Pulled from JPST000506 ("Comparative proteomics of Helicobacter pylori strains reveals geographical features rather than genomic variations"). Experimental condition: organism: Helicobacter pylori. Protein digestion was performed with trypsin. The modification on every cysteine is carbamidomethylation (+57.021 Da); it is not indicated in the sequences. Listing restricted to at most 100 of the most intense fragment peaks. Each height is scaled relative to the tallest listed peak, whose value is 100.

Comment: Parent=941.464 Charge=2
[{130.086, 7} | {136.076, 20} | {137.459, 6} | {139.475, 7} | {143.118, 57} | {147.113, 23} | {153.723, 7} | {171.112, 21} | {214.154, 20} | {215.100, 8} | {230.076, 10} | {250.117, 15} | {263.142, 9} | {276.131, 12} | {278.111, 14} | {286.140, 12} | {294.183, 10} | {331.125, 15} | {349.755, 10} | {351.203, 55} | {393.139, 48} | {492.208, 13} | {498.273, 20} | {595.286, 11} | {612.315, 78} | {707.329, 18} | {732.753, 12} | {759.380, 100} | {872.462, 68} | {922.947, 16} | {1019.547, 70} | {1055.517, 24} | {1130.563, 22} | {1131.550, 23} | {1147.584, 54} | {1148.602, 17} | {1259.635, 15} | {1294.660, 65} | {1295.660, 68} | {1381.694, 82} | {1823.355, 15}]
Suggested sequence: AVDNTSFQFLFNFGFK
Reliability: 0.99
Mods: none
Elemental formula: C91H124N20O24
Theoretical neutral mass: 1880.9097 Da
Matched intensity: 72%
Bonds covered: 13 of 15
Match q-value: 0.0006
From protein: Outer membrane protein (F7218_01095, A0A7K1NYL6)
Residues the ladder does not order: A1-V2, N4-T5
What each peak is:
130.086  y1-NH3
143.118  a2
147.113  y1
171.112  b2
230.076  int. DN
286.140  b3
294.183  y2
331.125  int. DNT
351.203  y3
498.273  y4
595.286  y5-NH3
612.315  y5
759.380  y6
872.462  y7
1019.547  y8
1130.563  y9-NH3
1147.584  y9
1294.660  y10
1295.660  y10 isotope
1381.694  y11